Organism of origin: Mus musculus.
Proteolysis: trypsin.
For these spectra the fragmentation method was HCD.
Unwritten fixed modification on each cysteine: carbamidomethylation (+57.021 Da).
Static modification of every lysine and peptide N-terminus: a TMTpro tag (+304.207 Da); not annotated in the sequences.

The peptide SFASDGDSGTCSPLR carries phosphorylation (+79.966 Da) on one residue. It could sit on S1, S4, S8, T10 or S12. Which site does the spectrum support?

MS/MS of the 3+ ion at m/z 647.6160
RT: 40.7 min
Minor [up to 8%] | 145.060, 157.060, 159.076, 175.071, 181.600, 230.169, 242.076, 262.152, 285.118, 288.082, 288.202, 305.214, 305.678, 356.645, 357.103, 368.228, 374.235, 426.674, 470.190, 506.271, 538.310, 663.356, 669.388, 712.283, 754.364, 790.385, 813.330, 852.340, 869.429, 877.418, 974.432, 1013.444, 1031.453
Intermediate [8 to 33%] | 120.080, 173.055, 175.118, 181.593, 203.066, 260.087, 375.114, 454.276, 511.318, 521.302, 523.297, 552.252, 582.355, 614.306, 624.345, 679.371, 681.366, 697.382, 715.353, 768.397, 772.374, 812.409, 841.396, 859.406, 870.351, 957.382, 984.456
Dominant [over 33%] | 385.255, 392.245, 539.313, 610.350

ion(s): y5^2 at 356.645, y4 at 552.252 and y5 at 712.283 | fits: S12 | does not fit: T10. The ion evidence from y4 at 552.252, y5 at 712.283 and y7 at 870.351 matches a modified S12 and not a modification on S8. There is a fit between b4 at 697.382, b5 at 812.409 and b7 at 984.456 and S12, and none between b4 at 697.382, b5 at 812.409 and b7 at 984.456 and S4. S12 is the modified position, so the peptide reads SFASDGDSGTCS[Phospho]PLR.

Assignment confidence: 0.99
What each peak is: 539.313 b2, 610.350 b3, 385.255 y3, 392.245 b1, 614.306 y5-98, 772.374 y7-98, 859.406 y8-98, 454.276 y4-98, 175.118 y1, 812.409 b5, 697.382 b4, 511.318 a2, 203.066 internal-SD, 521.302 b2-18, 984.456 b7, 679.371 b4-18, 582.355 a3, 715.353 y6-98, 870.351 y7, 260.087 internal-SDG, 120.080 immonium F, 552.252 y4, 375.114 internal-SDGD, 173.055 internal-DG, 957.382 y8, 175.071 internal-SD-28, 1031.453 y10-98, 242.076 internal-SDG-18, 712.283 y5, 869.429 b6, 426.674 y7-18^2, 356.645 y5^2, 145.060 internal-SG, 813.330 y6, 974.432 y9-98, 852.340 y7-18, 368.228 y3-17, 288.082 internal-DGD, 305.214 whole tag, 669.388 a4, 470.190 y8-18^2, 288.202 y2, 159.076 internal-AS